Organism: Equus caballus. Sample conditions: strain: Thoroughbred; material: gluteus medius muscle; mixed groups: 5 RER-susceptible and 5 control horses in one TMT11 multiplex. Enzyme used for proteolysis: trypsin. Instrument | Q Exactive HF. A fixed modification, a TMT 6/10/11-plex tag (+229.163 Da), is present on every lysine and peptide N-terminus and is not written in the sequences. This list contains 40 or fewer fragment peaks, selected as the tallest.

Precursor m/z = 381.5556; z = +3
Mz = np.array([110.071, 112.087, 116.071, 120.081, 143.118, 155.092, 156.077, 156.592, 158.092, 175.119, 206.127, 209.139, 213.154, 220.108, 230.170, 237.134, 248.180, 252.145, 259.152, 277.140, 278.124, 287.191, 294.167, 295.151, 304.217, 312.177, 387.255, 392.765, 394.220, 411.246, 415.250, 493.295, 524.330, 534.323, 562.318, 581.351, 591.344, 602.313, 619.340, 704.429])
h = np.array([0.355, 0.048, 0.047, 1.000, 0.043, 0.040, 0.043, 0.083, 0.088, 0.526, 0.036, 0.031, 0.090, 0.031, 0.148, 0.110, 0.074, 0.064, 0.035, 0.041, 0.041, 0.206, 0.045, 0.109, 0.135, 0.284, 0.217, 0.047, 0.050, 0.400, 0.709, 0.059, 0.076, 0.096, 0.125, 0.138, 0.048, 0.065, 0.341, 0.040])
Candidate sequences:
* GQFGIVHR (99%)
Modifications: only the fixed ones
Chemical formula: C49[13C]4H84N15[15N]O12
Theoretical neutral mass: 1141.6559 Da
Share of listed intensity explained: 87%
Cleavages seen: 7 of 7
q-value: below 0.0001
Protein: Titin (TTN, A0A5F5PKC5)
Position in protein: 32150-32157
Taxon: Equus caballus
Order not fixed by the main ion series: none
Peak annotations:
* 120.081 = imm. F
* 415.250 = b2
* 175.119 = y1
* 411.246 = y3
* 110.071 = imm. H
* 619.340 = b4
* 312.177 = y2
* 387.255 = a2
* 287.191 = b1
* 230.170 = tag ion
* 581.351 = y5
* 562.318 = b3
* 237.134 = int VH
* 295.151 = y2-NH3
* 534.323 = a3
* 158.092 = y1-NH3
* 156.592 = y2++
* 524.330 = y4
* 602.313 = b4-NH3
* 394.220 = y3-NH3
* 112.087 = imm. R-NH3
* 591.344 = a4
* 294.167 = y2-H2O
* 206.127 = y3++
* 209.139 = int VH-CO